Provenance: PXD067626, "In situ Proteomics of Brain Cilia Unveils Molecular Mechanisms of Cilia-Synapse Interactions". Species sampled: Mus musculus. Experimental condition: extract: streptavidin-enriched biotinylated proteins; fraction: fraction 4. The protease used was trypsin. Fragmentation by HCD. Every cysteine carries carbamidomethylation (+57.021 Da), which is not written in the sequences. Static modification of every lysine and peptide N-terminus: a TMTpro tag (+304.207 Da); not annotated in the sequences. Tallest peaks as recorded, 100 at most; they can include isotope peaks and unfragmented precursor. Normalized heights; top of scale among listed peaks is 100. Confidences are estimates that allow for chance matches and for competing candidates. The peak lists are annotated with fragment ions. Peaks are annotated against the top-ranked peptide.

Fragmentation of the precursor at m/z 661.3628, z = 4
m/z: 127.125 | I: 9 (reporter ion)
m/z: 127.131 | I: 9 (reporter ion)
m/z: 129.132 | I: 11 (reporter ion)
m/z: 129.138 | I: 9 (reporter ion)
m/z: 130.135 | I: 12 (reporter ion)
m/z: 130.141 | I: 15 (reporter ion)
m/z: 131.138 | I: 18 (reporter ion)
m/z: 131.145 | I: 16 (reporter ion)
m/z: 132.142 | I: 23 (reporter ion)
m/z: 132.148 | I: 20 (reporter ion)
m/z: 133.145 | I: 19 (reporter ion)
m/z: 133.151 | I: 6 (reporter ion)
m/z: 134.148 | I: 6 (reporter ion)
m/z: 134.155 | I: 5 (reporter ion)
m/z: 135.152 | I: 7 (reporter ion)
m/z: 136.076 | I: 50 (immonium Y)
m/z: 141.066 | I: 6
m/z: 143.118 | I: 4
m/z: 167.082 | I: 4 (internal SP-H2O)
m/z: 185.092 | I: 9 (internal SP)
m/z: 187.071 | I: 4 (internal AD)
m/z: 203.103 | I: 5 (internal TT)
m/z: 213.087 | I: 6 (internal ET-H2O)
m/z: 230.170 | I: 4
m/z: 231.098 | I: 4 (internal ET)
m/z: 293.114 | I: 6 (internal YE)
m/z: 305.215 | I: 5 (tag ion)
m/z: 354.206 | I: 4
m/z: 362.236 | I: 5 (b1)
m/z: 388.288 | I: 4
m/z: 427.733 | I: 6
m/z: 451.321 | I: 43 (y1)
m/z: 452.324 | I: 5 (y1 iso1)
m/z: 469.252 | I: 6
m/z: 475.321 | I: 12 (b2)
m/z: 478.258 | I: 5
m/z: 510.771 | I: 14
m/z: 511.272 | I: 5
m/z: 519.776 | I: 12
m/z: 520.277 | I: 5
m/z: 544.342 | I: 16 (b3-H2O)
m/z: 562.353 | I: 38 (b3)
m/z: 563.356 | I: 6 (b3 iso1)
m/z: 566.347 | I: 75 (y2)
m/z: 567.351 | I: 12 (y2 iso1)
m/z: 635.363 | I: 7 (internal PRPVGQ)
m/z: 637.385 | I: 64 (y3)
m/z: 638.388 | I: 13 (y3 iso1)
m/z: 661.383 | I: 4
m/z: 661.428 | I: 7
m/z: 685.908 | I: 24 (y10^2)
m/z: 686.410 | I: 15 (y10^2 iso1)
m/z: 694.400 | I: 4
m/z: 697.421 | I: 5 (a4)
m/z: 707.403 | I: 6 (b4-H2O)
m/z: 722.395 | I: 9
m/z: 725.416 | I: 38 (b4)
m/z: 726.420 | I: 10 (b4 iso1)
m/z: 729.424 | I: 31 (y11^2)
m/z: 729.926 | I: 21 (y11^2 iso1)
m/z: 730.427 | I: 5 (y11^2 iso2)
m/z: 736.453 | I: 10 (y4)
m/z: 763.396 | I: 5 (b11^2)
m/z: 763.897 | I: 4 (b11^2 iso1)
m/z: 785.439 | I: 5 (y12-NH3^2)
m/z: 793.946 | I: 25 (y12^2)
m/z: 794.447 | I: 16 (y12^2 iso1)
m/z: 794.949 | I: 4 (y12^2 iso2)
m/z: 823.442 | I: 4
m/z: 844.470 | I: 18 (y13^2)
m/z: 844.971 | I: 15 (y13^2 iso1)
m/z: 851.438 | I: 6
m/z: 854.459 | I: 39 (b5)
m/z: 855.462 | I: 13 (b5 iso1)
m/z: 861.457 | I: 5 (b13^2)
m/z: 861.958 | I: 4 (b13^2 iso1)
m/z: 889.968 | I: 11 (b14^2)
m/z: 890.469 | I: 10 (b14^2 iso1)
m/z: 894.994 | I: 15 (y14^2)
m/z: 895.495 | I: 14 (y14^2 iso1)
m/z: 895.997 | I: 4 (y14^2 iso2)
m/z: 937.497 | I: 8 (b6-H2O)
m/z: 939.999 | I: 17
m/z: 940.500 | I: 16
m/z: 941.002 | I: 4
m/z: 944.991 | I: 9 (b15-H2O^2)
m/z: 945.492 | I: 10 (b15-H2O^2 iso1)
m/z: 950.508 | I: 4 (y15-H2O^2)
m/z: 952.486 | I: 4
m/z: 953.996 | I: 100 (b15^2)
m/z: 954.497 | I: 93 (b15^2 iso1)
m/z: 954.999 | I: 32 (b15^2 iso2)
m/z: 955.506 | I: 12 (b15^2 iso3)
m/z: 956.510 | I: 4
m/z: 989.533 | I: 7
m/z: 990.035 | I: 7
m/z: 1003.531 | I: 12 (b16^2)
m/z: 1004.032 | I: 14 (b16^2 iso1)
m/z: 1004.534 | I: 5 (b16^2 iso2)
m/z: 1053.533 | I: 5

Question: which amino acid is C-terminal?
Lysine, written K.

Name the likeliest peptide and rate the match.
GLSYETTESPRPVGQVADK
Posterior probability: 99%

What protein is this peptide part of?
Reticulon-1 (Rtn1, Q8K0T0), residues 365 to 383.